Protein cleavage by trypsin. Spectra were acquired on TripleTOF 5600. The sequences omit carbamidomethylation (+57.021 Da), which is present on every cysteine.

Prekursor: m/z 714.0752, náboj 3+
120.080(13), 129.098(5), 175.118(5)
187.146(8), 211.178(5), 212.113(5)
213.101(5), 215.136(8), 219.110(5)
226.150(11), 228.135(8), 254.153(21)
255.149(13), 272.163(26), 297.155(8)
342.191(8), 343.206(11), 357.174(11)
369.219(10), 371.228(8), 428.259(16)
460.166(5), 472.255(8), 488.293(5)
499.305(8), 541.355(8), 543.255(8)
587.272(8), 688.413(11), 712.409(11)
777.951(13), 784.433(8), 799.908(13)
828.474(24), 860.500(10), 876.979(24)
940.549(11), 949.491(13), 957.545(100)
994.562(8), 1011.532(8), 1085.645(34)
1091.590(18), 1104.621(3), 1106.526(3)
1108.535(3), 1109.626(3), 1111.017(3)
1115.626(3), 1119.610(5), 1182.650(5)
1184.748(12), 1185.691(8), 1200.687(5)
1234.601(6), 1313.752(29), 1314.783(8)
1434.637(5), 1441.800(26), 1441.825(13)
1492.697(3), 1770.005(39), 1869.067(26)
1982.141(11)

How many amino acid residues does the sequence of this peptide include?
Its length is 20 residues.

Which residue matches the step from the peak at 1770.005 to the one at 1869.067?
The difference is 99.062, which corresponds to valine (V), residue mass 99.068.

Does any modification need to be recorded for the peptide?
No, none to report.

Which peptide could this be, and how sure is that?
GTLVNTLQEVKPTAFLGVPR (99%)

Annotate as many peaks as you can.
120.080: imm F
175.118: y1
254.153: b3-H2O
255.149: y2-NH3
272.163: b3
357.174: int. QEV
371.228: b4
428.259: y4
541.355: y5
688.413: y6
712.409: y13-H2O^2
777.951: y14^2
828.474: y15^2
860.500: y8
876.979: b17-NH3^2
957.545: y9
1085.645: y10
1313.752: y12
1441.825: y13
1770.005: b17
1869.067: b18
1982.141: y18

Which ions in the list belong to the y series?
y1, y4, y5, y6, y8, y9, y10, y12, y13, y14, y15 and y18.

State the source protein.
Long-chain-fatty-acid--CoA ligase ACSBG2 (ACSBG2, A0A4X1VSP4), residues 311 to 330; it is shared, with other genes numbering 7.

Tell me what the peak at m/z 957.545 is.
That peak, m/z 957.545, is y9: the last 9 residues (PTAFLGVPR), charge 1+.